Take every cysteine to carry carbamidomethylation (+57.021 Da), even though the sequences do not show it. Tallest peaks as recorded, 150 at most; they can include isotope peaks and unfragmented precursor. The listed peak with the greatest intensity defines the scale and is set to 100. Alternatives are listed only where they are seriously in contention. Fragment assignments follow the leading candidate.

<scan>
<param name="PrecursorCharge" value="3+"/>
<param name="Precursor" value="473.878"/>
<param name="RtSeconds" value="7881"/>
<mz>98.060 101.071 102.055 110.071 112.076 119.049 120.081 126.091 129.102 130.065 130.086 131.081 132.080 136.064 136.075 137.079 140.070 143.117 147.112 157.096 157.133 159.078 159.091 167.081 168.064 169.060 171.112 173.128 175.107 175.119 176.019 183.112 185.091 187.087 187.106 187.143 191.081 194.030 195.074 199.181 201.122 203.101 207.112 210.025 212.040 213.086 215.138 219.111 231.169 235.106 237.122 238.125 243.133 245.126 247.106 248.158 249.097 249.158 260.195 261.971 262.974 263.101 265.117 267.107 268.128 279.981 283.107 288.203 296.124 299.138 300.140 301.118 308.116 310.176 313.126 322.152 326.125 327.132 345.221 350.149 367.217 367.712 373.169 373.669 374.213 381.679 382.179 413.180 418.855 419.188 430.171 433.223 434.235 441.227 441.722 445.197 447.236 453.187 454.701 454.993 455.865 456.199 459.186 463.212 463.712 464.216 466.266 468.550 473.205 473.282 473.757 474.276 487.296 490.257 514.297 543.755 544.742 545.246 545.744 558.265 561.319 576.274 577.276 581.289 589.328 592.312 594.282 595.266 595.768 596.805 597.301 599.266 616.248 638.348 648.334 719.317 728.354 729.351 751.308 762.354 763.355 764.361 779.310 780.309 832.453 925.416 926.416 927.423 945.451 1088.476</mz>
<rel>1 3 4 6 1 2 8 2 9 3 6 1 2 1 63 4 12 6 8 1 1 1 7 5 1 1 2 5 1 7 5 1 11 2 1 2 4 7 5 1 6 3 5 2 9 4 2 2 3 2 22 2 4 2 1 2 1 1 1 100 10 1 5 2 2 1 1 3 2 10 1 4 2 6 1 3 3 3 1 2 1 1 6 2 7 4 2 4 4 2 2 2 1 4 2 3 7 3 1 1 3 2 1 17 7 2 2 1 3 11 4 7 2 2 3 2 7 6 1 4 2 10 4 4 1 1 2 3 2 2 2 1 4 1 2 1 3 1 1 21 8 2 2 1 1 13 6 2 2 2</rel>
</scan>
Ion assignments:
y1	147.112
y2	310.176
y3	447.236
y4	576.274
y5	762.354
y5^2	381.679
y6	925.416
y6^2	463.212
y7	1088.476
y7^2	544.742
y8^2	595.266
y1-18	129.102
y1-17	130.086
y4-18	558.265
y5-17^2	373.169
y6-17^2	454.701
b2-18	213.086
a1	102.055
a2	203.101
int(EHY)	430.171
int(WEH)	453.187
int(YWEH)	616.248
immonium H	110.071
immonium Y	136.075
immonium W	159.091
immonium Y isotope	137.079
y5-17^2 isotope	373.669
y5^2 isotope	382.179
y6^2 isotope	463.712
y6^2 2nd isotope	464.216
y7^2 isotope	545.246
y7^2 2nd isotope	545.744
y4 isotope	577.276
y8^2 isotope	595.768
y5 isotope	763.355
y5 2nd isotope	764.361
y6 isotope	926.416
y6 2nd isotope	927.423
Candidate peptides:
1. ETTYYWEHYK: almost certain
Mods: none; Chemical formula: C68H86N14O20; Theoretical neutral mass: 1418.6143 Da; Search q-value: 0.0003

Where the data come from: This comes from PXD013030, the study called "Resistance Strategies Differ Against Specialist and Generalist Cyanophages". The sample: organism: Synechococcus; treatment: cyanophage infection. The protein sample was treated with trypsin for digestion. Instrument: Q Exactive; fragmentation: HCD.